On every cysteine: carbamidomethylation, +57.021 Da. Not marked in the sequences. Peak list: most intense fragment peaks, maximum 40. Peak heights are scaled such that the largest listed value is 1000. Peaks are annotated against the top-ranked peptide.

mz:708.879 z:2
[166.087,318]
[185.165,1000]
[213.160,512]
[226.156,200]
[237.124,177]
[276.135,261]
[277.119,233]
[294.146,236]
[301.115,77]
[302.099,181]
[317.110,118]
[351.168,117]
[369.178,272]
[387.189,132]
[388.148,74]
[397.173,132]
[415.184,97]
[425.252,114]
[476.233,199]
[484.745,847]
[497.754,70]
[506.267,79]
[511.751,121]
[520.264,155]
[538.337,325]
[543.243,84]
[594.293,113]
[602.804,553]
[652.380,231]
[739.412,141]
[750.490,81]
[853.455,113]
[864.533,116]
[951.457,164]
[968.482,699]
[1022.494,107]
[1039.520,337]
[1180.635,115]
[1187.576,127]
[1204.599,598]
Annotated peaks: 226.156 [b2] | 425.252 [b5] | 538.337 [b6] | 652.380 [b7] | 739.412 [b8] | 853.455 [b9] | 968.482 [b10] | 484.745 [b10 2+] | 1039.520 [b11] | 520.264 [b11 2+] | 213.160 [y2-H2O] | 951.457 [b10-NH3] | 476.233 [b10-NH3 2+] | 1022.494 [b11-NH3] | 511.751 [b11-NH3 2+] | 301.115 [int NDA] | 317.110 [int SND] | 388.148 [int SNDA]
Interpretation: PKAGALNSNDAFVL
Probability: 90%
Theoretical neutral mass: 1415.7409 Da
Neutral mass: 1415.743 Da
Order not shown by the fragments: P1-K2, A3-A5, F12-L14

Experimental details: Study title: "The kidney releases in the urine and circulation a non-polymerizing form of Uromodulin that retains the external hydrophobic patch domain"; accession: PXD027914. Sample source (organism): Homo sapiens. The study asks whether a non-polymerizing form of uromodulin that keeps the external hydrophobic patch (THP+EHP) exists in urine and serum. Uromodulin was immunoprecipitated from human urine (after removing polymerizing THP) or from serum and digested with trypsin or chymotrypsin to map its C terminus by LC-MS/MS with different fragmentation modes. Sample details: method: Orbitrap Fusion Lumos, chymotrypsin digest, EThcD. The proteins were cleaved with chymotrypsin. The data were collected using HCD fragmentation.